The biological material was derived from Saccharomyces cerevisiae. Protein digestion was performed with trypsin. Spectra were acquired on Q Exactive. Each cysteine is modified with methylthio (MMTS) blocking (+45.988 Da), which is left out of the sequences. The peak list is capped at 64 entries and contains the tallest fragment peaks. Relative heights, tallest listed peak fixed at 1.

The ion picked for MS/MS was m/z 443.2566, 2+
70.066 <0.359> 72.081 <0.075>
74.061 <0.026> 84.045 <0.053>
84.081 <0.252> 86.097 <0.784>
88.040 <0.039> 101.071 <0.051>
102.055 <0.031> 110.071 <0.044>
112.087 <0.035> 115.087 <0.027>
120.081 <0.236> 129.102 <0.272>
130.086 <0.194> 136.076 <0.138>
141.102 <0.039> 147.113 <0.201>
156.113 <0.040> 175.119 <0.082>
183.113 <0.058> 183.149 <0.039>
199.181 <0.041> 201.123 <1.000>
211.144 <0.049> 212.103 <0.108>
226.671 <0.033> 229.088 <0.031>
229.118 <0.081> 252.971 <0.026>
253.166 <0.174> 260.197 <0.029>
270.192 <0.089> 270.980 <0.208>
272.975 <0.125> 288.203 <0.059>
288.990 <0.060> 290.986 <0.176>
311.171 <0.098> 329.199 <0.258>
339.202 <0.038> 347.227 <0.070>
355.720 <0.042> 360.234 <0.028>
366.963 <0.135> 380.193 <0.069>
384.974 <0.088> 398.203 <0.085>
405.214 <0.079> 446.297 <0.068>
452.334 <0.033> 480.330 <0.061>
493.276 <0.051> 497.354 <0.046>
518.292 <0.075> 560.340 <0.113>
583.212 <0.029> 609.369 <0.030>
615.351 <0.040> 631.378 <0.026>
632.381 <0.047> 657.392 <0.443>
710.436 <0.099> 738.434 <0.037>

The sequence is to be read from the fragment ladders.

The precursor m/z of 443.2566 at charge 2+ translates to a neutral mass of 884.499 Da.

y ions: C-terminus first, starting mass water plus a proton (19.018):
y1 147.113: +128.095 = K
y2 260.197: +113.084 = L/I
y3 347.227: +87.030 = S
y4 446.297: +99.070 = V
y5 560.340: +114.043 = N
y6 657.392: +97.052 = P
Subtract the last y ion from the whole peptide (MH+): 228.11 = tentatively D + L/I, or E + V, order unknown

Sequence with mass gaps: {228.11}PNVSLK. I and L are not distinguished.

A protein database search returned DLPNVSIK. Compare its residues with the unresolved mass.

The gap of 228.11 is DL, calculated 228.111.
Whole peptide: calculated 884.497 Da, measured 884.499.

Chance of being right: 99%
Peak annotations: 70.066 (P immonium), 72.081 (V immonium), 84.081 (K-NH3 immonium), 86.097 (L/I immonium), 88.040 (a1), 129.102 (y1-H2O), 130.086 (y1-NH3), 147.113 (y1), 183.149 (internal LP-CO), 201.123 (a2), 211.144 (internal LP), 212.103 (internal PN), 229.118 (b2), 260.197 (y2), 311.171 (internal PNV), 329.199 (y6 2+), 347.227 (y3), 398.203 (internal PNVS), 446.297 (y4), 560.340 (y5), 657.392 (y6)